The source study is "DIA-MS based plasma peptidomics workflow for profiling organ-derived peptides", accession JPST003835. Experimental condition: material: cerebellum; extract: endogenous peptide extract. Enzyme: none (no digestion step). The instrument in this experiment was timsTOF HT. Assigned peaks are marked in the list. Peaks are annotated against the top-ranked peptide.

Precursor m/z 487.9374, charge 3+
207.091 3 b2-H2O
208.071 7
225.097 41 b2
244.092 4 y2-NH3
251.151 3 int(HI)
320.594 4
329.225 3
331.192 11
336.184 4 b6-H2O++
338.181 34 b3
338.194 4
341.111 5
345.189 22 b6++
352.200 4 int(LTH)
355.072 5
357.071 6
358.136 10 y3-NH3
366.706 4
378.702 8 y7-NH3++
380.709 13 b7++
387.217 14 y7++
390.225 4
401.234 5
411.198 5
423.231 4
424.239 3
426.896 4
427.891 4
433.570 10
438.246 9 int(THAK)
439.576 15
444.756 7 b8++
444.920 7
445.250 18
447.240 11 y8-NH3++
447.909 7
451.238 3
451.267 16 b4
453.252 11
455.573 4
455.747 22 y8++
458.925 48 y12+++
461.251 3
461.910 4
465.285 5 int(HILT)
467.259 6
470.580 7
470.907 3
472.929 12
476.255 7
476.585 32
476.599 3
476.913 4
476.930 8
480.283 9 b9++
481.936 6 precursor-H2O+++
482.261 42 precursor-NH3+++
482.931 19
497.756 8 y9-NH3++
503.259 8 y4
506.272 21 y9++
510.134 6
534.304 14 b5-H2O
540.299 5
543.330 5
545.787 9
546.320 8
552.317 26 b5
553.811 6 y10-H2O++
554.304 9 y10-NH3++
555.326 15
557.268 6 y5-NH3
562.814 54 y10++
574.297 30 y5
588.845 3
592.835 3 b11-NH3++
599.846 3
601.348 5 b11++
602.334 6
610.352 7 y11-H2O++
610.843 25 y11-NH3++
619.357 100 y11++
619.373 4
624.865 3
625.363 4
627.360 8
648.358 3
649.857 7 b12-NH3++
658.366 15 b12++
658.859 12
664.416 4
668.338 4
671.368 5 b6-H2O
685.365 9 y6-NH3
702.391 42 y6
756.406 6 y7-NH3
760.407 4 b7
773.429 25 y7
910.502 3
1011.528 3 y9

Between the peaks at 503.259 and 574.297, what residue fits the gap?
A residue mass of 71.037, that of alanine (A), matches the observed gap of 71.038.

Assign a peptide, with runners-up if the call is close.
SHILTHAKAKNNQ (high, 99%)